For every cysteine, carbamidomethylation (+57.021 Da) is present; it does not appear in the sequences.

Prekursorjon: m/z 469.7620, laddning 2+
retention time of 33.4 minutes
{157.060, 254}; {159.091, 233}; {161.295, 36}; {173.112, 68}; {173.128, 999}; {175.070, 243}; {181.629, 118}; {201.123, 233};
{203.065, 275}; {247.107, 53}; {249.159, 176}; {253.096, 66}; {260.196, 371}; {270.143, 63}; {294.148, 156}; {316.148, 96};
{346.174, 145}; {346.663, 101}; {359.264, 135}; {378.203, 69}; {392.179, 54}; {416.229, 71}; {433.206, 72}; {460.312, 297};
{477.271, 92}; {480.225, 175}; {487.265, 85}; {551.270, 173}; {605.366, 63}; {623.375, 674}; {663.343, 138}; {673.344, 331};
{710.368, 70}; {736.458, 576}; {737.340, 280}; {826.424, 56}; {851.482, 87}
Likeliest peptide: SDLYTVLK
How sure: firm, 99%
Molecular formula: C43H71N9O14
Precursor mass error: -2.8 ppm
Bond coverage: 6 of 7
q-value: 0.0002
Organism: Saccharomyces cerevisiae
Specificity: one end was not made by the enzyme
What each peak is:
| m/z | ion |
|---|---|
| 260.196 | y2 |
| 359.264 | y3 |
| 460.312 | y4 |
| 623.375 | y5 |
| 736.458 | y6 |
| 851.482 | y7 |
| 203.065 | b2 |
| 316.148 | b3 |
| 605.366 | y5-H2O |
| 175.070 | a2 |
| 378.203 | int. LYT |
| 392.179 | int. DLY |
| 477.271 | int. LYTV |

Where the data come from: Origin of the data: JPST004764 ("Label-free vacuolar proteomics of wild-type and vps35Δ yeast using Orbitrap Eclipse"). Material from Saccharomyces cerevisiae was analysed. Experimental condition: strain: BY4741; material: isolated vacuoles; genotype: wild type; time: stationary phase. The digesting enzyme was trypsin. MS/MS on Orbitrap Eclipse, fragmentation by HCD.